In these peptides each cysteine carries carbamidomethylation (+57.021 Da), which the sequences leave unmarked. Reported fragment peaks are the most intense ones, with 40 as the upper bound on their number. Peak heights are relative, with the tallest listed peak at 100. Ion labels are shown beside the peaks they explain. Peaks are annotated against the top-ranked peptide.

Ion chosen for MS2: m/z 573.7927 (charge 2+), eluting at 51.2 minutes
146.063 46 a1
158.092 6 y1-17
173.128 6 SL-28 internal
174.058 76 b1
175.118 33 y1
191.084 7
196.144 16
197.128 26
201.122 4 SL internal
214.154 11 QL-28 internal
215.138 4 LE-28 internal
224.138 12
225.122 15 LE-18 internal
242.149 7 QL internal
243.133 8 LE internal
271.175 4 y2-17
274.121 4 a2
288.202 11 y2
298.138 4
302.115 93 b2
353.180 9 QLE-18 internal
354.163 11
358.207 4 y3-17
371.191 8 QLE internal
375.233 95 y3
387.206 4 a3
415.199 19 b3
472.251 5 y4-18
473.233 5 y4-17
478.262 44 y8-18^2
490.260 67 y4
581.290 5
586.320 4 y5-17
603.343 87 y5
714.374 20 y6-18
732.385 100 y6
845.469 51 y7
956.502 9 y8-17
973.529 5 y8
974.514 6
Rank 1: [Acetyl]-MQLELDSLR
Assignment confidence: firm
Modifications: acetylation on the N-terminus
Calculated mass: 1145.5751 Da
Mass error: -3.7 ppm
From protein: Coiled-coil domain-containing protein 183 (CCDC183, Q5T5S1)
Precursor neutral mass: 1145.571 Da

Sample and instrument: Sample: Homo sapiens. Fragmentation method: HCD.